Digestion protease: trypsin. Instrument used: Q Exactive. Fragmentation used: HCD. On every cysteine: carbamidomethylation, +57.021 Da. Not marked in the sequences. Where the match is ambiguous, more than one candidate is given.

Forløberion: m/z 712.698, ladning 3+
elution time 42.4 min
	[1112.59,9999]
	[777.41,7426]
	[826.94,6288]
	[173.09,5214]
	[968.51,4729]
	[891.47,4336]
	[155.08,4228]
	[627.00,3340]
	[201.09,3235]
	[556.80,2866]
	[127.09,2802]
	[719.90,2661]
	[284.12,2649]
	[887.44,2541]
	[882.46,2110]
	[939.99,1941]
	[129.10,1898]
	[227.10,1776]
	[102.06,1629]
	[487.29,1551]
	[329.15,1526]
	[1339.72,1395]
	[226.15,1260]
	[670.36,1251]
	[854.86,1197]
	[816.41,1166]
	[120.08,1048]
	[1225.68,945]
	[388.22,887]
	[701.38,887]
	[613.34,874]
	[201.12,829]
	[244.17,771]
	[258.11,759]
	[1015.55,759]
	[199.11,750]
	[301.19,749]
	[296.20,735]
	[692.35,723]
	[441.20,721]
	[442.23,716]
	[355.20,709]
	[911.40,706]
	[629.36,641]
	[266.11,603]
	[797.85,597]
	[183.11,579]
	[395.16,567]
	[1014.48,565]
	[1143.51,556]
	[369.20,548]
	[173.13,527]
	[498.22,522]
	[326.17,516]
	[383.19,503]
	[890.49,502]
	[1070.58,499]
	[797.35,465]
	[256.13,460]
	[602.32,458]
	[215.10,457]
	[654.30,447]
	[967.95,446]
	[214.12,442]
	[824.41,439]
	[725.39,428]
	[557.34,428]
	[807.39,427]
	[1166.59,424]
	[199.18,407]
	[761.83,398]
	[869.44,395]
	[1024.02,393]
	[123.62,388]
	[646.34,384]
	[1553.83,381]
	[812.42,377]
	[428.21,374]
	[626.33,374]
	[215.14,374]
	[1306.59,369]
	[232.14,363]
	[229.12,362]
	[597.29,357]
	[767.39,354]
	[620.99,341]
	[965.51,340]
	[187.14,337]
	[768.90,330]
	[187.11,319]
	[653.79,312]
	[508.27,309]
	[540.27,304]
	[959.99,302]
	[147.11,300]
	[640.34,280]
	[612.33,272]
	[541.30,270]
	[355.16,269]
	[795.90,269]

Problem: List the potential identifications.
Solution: AEGPEVDVNLPKADVDVSGPK 0.99

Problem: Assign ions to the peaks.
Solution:
* 102.06 = immonium E
* 127.09 = internal GP-CO
* 129.10 = y1-H2O
* 147.11 = y1
* 155.08 = internal GP
* 173.09 = a2
* 187.11 = internal VS
* 199.11 = internal PE-CO
* 201.09 = b2
* 201.12 = internal EV-CO
* 214.12 = internal VN
* 215.10 = internal VD
* 226.15 = y2-H2O
* 227.10 = internal PE
* 229.12 = internal EV
* 244.17 = y2
* 258.11 = b3
* 266.11 = internal EGP-H2O
* 284.12 = internal EGP
* 301.19 = y3
* 326.17 = internal PEV
* 329.15 = internal DVN
* 355.16 = b4
* 383.19 = internal GPEV
* 388.22 = y4
* 428.21 = internal VDVN
* 441.20 = internal PEVD
* 442.23 = internal DVNL
* 487.29 = y5
* 508.27 = y10(2+)
* 540.27 = internal PEVDV
* 556.80 = y11(2+)
* 602.32 = y6
* 613.34 = y12(2+)
* 627.00 = y18(3+)
* 670.36 = y13(2+)
* 701.38 = y7
* 719.90 = y14(2+)
* 768.90 = y15-NH3(2+)
* 777.41 = y15(2+)
* 816.41 = y8
* 826.94 = y16(2+)
* 869.44 = y9-H2O
* 882.46 = y17-H2O(2+)
* 887.44 = y9
* 891.47 = y17(2+)
* 911.40 = b9
* 939.99 = y18(2+)
* 959.99 = y19-NH3(2+)
* 968.51 = y19(2+)
* 1015.55 = y10
* 1024.02 = y20-H2O(2+)
* 1112.59 = y11
* 1225.68 = y12
* 1339.72 = y13